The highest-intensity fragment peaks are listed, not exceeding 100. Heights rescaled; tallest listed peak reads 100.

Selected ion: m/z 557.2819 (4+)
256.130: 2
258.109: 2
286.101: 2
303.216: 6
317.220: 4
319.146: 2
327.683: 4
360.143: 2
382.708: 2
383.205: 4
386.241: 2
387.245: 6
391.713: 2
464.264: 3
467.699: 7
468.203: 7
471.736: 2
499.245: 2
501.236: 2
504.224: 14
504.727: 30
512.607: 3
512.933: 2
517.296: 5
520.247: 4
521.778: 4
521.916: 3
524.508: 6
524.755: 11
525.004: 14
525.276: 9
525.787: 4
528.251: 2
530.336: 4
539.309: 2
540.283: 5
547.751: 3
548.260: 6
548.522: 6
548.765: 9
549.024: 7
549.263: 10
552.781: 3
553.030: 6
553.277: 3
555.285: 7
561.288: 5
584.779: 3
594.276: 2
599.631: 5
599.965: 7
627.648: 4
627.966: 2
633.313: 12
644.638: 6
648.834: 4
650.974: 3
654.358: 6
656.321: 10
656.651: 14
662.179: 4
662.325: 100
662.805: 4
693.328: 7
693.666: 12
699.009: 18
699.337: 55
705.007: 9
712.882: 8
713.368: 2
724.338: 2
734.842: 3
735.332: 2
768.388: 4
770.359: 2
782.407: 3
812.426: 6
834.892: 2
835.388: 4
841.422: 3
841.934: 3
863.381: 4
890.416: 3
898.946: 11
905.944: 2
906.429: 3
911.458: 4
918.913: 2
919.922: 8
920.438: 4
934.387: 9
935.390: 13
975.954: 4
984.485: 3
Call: LQSTDEQKKEQEQHAEGLK (99%)
Elemental formula: C92H152N28O36 | Theoretical neutral mass: 2225.0924 Da | Intensity explained: 39% | Bonds covered: 15 of 18 | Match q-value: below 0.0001 | Protein: Chaperone protein HtpG (htpG, Q1CZI7) | Location: 495-513 | Measured neutral mass: 2225.098 Da
Peak assignments: y(3) = 317.220, y(5) = 517.296, y(6) = 654.358, y(6)^2 = 327.683, y(7) = 782.407, y(7)^2 = 391.713, y(8) = 911.458, y(10)^2 = 584.779, y(11)^2 = 648.834, y(12)^2 = 712.882, y(14)^2 = 841.422, y(14)^3 = 561.288, y(15)^2 = 898.946, y(15)^3 = 599.631, y(16)^3 = 633.313, y(17)^3 = 662.325, y(18)^3 = 705.007, b(15)^3 = 594.276, b(17)^3 = 656.321, y(7)-H2O^2 = 382.708, y(7)-NH3^2 = 383.205, y(13)-NH3^2 = 768.388, y(15)-NH3^2 = 890.416, y(17)-NH3^2 = 984.485, prec-H2O^4 = 552.781, prec-NH3^4 = 553.030, AEG internal = 258.109, KKE internal = 386.241, prec-NH3^4 13C = 553.277, y(15)^3 13C = 599.965, b(17)^3 13C = 656.651

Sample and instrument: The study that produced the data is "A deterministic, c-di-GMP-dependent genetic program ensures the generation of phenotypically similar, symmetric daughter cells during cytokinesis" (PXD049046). The sample derives from Myxococcus xanthus. The sample: material: cells; treatment: biotin 100 µM and cephalexin 35 µg/ml; time: 4 h; medium: 1% CTT liquid medium; extract: streptavidin enrichment of biotinylated proteins, on-bead tryptic digest. Proteolysis: trypsin. Spectra from Orbitrap Exploris 480, fragmentation method HCD.